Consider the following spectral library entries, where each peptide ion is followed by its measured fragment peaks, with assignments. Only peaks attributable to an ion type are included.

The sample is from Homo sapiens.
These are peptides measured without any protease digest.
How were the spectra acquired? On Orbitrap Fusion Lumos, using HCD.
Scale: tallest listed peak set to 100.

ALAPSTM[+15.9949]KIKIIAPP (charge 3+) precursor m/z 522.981
- 213.123=100.0 "y2"
- 157.133=61.4 "a2"
- 185.128=46.9 "b2"
- 1170.690=24.1 "b11"
- 656.389=15.5 "y12²⁺"
- 691.906=14.7 "y13²⁺"
- 585.848=12.5 "b11²⁺"
- 598.857=11.3 "y11-H2O²⁺"
- 256.165=8.7 "b3"
- 1106.692=8.5 "b11-CH4SO"
- 284.160=7.8 "y3"
- 116.070=7.1 "y1"
- 169.097=6.2 "int(AP)"
- 624.388=3.9 "y12-CH4SO²⁺"
- 659.907=3.6 "y13-CH4SO²⁺"
- 141.102=3.1 "int(AP-CO)"
- 674.351=2.2 "int(PSTM[+15.9949]KI)"
- 607.864=2.0 "y11²⁺"
- 529.302=1.6 "b10²⁺"
- 185.092=1.6 "int(PS)"
Posterior probability: 99%

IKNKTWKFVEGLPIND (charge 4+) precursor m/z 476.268
- 722.919=100.0 "b12²⁺"
- 666.377=55.7 "b11²⁺"
- 134.045=32.0 "y1"
- 248.087=24.3 "y2"
- 231.061=20.5 "y2-NH3"
- 482.281=16.2 "b12³⁺"
- 771.447=12.8 "b6"
- 714.416=10.1 "b12-H2O²⁺+i"
- 242.186=9.1 "b2"
- 284.185=8.9 "b5-H2O²⁺"
- 713.913=8.7 "b12-H2O²⁺"
- 585.372=8.6 "b5"
- 325.186=8.4 "int(PIN)"
- 567.361=6.9 "b5-H2O"
- 573.345=6.2 "b9²⁺"
- 637.864=6.1 "b10²⁺"
- 657.370=5.9 "b11-H2O²⁺"
- 120.081=5.4 "Imm-F"
Posterior probability: 99%

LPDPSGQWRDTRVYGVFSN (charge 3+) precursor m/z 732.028
- 934.954=100.0 "y16²⁺"
- 926.442=30.8 "y16-NH3²⁺"
- 992.467=30.1 "y17²⁺"
- 213.087=24.0 "int(PD)"
- 1040.995=21.5 "y18²⁺"
- 694.666=18.2 "y18³⁺+i"
- 185.092=14.0 "int(PS)"
- 133.061=13.7 "y1"
- 183.149=11.3 "a2"
- 220.092=10.9 "y2"
- 120.081=10.1 "Imm-F"
- 694.330=9.9 "y18³⁺"
- 983.955=9.2 "y17-NH3²⁺"
- 1032.983=9.1 "y18-NH3²⁺+i"
- 326.170=9.0 "b3"
- 1042.523=7.4 "y9"
- 988.496=7.0 "b17²⁺+i"
- 136.075=6.6 "Imm-Y"
- 1032.480=6.3 "y18-NH3²⁺"
- 1031.510=5.2 "b18²⁺"
- 925.950=4.9 "y16-H2O²⁺"
- 211.144=4.5 "b2"
- 203.066=4.4 "y2-NH3"
- 886.933=4.4 "y15²⁺+i"
- 914.463=4.2 "b16²⁺"
- 623.637=3.7 "y16³⁺"
- 886.429=3.5 "y15²⁺"
- 987.990=3.4 "b17²⁺"
- 726.355=2.8 "p-NH3³⁺"
- 842.912=2.6 "y14²⁺"
- 367.160=2.3 "y3"
Posterior probability: 99%

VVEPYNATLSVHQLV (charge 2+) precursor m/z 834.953
- 199.144=100.0 "b2"
- 171.149=97.4 "a2"
- 1341.715=89.0 "y12"
- 496.288=52.2 "y4"
- 671.362=49.7 "y12²⁺"
- 136.075=48.7 "Imm-Y"
- 1081.602=43.1 "y10"
- 896.521=39.4 "y8"
- 233.128=39.3 "int(PY-CO)"
- 682.387=34.4 "y6"
- 967.555=33.4 "y9"
- 375.166=21.4 "int(PYN)"
- 662.854=21.1 "y12-NH3²⁺"
- 1244.667=19.7 "y11"
- 446.204=19.3 "int(PYNA)"
- 261.123=18.8 "int(PY)"
- 1470.750=17.4 "y13"
- 795.473=17.0 "y7"
- 201.123=15.0 "int(LS)"
- 328.187=15.0 "b3"
- 229.118=9.0 "int(VE)"
- 242.149=9.0 "int(QL)"
- 452.224=7.7 "int(SVHQ)"
- 341.218=7.4 "y3-H2O"
- 595.355=7.0 "y5"
- 662.359=6.9 "y12-H2O²⁺"
Posterior probability: 99%